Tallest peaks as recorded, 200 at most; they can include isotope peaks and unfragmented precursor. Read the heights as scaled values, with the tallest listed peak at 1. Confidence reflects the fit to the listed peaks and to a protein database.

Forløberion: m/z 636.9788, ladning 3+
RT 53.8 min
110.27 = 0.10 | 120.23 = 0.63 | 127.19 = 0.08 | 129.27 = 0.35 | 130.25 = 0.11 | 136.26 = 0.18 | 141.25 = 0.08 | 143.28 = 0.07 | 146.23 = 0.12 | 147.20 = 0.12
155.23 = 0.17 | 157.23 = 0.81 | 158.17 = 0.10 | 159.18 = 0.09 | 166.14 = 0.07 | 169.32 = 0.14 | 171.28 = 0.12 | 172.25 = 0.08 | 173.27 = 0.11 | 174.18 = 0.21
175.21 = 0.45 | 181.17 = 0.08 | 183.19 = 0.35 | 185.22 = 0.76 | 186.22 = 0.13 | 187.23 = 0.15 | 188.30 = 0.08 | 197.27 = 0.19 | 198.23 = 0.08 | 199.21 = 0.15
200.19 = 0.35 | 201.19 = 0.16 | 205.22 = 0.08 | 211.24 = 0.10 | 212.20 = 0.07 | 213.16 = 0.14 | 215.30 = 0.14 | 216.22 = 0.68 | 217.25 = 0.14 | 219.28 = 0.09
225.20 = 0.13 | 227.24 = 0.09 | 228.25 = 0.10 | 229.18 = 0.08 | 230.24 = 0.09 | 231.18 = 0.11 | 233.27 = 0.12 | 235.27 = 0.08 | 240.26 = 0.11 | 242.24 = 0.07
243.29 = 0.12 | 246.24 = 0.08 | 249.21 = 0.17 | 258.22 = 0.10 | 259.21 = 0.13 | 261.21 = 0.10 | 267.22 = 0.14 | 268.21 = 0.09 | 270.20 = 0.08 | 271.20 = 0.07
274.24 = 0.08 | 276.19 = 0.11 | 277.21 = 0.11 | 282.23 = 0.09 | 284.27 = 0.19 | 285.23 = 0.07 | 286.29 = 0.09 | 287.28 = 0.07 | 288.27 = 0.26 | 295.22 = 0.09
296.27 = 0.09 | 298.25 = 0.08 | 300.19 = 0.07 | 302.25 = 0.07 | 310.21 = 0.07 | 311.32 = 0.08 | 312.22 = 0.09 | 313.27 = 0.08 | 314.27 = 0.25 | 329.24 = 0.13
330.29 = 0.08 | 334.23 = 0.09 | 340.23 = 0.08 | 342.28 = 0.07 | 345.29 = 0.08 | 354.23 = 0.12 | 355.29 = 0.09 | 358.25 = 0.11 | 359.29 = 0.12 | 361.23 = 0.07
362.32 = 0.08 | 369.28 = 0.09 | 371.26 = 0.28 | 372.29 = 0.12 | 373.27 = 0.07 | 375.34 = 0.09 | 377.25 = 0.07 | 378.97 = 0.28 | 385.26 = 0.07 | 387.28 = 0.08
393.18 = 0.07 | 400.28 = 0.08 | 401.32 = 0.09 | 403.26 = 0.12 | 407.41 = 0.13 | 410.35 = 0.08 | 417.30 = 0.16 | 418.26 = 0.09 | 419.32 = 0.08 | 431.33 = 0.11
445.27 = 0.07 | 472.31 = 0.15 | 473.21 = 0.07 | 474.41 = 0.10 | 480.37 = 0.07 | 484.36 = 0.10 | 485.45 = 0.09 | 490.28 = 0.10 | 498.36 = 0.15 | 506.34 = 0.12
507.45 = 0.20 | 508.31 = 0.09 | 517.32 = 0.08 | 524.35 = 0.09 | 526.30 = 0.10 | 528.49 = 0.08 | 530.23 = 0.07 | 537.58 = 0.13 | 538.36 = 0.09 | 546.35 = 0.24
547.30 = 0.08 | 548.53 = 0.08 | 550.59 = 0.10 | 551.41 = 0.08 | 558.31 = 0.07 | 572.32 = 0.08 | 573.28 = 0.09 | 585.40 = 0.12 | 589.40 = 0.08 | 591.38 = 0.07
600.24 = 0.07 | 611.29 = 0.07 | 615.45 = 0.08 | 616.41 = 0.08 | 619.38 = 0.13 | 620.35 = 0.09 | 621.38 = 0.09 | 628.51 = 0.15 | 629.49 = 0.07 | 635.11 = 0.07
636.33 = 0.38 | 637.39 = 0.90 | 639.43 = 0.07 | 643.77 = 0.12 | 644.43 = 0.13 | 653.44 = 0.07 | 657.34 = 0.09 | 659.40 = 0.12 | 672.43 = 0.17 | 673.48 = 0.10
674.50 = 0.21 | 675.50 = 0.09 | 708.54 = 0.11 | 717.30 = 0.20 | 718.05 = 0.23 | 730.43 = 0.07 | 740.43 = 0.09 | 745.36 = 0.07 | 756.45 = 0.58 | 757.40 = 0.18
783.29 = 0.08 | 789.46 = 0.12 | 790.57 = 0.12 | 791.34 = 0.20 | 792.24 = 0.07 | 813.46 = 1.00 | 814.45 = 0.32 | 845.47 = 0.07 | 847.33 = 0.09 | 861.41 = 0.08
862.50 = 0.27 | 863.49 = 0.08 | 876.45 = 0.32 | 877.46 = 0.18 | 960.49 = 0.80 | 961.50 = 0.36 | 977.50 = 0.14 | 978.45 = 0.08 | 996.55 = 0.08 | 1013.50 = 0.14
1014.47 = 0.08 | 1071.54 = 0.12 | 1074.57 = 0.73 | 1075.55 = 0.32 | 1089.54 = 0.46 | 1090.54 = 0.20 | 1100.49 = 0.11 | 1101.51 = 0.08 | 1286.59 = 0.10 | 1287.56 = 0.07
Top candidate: TNIFFGESHSDW(kyn)LPVR 0.90
Chemical formula: C87H125N23O26
Theoretical neutral mass: 1907.9166 Da
Share of listed intensity explained: 17%
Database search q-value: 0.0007
Source protein: Aminoglycoside 3'-phosphotransferase (strA, F2WK60)
Species: Escherichia coli
Precursor neutral mass: 1907.915 Da
Order not shown by the fragments: T1-N2
Explained peaks:
* 110.27 = imm(H)
* 120.23 = imm(F)
* 157.23 = y1-H2O
* 175.21 = y1
* 216.22 = b2
* 274.24 = y2
* 329.24 = b3
* 371.26 = y3
* 484.36 = y4
* 507.45 = y8^2
* 517.32 = b9^2
* 615.45 = y10^2
* 674.50 = y5
* 675.50 = y5 isotope
* 789.46 = y6
* 876.45 = y7
* 877.46 = y7 isotope
* 1013.50 = y8
* 1014.47 = y8 isotope
* 1100.49 = y9
* 1101.51 = y9 isotope
* 1286.59 = y11
* 1287.56 = y11 isotope

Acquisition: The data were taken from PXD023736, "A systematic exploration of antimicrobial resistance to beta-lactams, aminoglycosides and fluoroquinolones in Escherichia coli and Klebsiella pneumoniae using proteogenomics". The sample derives from Escherichia coli. Recorded for this sample: material: cell pellet; medium: Mueller-Hinton II broth; time: overnight culture. Proteins were subjected to digestion with trypsin. Acquired on Orbitrap Fusion Lumos with HCD. Fragment tolerance: 0.5 m/z.